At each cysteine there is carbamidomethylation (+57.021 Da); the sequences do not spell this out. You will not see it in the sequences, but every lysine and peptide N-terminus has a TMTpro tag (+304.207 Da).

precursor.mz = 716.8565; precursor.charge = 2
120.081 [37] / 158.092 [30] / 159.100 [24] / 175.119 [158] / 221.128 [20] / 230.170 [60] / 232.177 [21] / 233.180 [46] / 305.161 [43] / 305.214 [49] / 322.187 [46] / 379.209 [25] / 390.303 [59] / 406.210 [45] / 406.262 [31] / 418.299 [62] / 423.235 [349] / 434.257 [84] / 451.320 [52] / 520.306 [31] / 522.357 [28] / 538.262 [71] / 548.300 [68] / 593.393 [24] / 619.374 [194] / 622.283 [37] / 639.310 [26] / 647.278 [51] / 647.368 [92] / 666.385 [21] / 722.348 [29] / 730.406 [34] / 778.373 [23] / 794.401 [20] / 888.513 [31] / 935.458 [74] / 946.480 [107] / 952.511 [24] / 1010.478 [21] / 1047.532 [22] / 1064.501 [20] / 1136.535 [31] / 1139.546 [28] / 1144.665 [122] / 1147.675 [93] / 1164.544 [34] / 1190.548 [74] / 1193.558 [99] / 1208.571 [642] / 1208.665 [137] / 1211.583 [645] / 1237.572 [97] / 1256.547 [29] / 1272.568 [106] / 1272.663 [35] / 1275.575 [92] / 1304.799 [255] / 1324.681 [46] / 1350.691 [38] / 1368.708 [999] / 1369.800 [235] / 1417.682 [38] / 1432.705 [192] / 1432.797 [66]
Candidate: ENVM[+15.9949]TDTFR
Match confidence: very strong, 99%
Calculated monoisotopic mass: 1431.6989 Da
Matched intensity: 29%
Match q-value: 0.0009
Protein match: Methylcrotonoyl-CoA carboxylase subunit alpha, mitochondrial (MCCC1, A0A9F2KUX8)
Protein positions: 455-463
Organism: Python bivittatus
Measured neutral mass: 1431.698 Da
Stretches of unproven order: none
Peak identities: 120.081 (imm F), 158.092 (y1-17), 175.119 (y1), 305.161 (y2-17), 305.214 (cleaved tag), 322.187 (y2), 406.210 (y3-17), 406.262 (a1), 423.235 (y3), 434.257 (b1), 520.306 (a2), 538.262 (y4), 548.300 (b2), 619.374 (a3), 622.283 (y5-17), 639.310 (y5), 647.368 (b3), 722.348 (y6-64), 730.406 (b4-64), 794.401 (b4), 935.458 (y8-64), 946.480 (b6-64), 1010.478 (b6), 1047.532 (b7-64), 1432.705 (p)

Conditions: Sampled organism(s): Python bivittatus. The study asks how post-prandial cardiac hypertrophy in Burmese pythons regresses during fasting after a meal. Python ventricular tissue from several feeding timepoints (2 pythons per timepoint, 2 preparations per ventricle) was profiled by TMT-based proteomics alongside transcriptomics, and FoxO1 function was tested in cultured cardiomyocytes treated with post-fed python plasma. The sample: material: heart ventricle tissue; mixed: pooled feeding timepoints (TMT multiplex). Protease for the digest: trypsin. MS/MS acquired on Q Exactive HF-X. Fragment m/z values are singly charged equivalents where a charge could be assigned, and as recorded otherwise.